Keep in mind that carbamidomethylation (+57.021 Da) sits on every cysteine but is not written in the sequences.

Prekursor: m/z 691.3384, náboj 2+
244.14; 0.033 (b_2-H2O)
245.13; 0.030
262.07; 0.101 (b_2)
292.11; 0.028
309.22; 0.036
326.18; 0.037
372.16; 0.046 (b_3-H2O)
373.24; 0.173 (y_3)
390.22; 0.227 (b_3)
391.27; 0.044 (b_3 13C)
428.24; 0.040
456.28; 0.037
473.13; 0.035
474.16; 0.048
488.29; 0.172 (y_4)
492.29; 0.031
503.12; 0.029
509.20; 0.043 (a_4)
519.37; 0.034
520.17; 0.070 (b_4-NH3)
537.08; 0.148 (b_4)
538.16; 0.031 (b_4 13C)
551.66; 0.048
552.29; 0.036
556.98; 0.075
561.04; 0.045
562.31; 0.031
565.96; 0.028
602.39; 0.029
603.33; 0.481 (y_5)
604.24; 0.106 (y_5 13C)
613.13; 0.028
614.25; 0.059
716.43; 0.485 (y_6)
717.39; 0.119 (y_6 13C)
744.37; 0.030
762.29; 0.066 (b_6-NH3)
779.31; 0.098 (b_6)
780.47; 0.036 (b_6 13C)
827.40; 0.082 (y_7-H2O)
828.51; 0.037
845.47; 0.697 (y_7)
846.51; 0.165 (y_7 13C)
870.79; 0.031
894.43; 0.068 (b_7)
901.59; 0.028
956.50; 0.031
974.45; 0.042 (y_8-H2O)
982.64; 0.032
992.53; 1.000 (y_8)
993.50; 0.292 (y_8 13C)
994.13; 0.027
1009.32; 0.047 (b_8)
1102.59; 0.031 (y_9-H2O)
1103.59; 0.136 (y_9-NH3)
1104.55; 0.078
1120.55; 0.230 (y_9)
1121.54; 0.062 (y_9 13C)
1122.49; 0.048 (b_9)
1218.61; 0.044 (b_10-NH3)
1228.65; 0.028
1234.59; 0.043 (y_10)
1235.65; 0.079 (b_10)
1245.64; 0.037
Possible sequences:
1) M[Oxidation]NQFEIDDLLK [99%]
Mods: oxidation on M1 | Elemental formula: C60H96N14O21S | Calculated mass: 1380.6595 Da | Mass error: +2.0 ppm | Matched intensity: 83% | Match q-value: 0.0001 | Observed mass: 1380.662 Da

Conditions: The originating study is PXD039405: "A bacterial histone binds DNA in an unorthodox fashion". Digestion enzyme: trypsin. The peptide ions were fragmented by CID. Fragment m/z values are accurate only to about 0.5.